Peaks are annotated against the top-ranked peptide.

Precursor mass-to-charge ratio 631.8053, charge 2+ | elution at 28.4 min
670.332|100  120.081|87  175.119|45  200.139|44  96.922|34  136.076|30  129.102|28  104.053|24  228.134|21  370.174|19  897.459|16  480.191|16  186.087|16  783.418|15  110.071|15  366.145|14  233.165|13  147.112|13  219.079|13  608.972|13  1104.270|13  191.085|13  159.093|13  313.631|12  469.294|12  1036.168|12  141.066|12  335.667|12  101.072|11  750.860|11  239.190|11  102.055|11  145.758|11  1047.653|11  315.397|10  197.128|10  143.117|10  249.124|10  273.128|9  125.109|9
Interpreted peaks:
175.119 y1
670.332 y5
335.667 y5^2+
783.418 y6
897.459 y7
219.079 b2
366.145 b3
480.191 b4
370.174 y3-NH3
191.085 a2
200.139 int. NL-CO
228.134 int. NL
104.053 imm M
120.081 imm F
159.093 imm W
Top candidate: MSFNLPWPDR - near certain
Formula: C58H83N15O15S; Monoisotopic mass: 1261.5914 Da; Mass error: +3.7 ppm; Intensity explained: 56%; Bonds covered: 5 of 9; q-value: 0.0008; From protein: TBC1 domain family member 23 (TBC1D23, Q9NUY8); Species: Homo sapiens; Observed mass: 1261.596 Da; Residues the ladder does not order: M1-S2, P6-D9

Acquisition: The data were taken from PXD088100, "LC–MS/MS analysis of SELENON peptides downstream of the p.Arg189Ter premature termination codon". Origin (species): Homo sapiens. Sample conditions: strain: HEK293; material: cultured cells; genotype: expressing wild-type SELENON (FLAG-tagged); treatment: sodium selenite; dose: 1 µM; extract: FLAG immunoprecipitation, gel-separated. The protease here was trypsin. Fragment spectra were generated by HCD and measured on Q Exactive.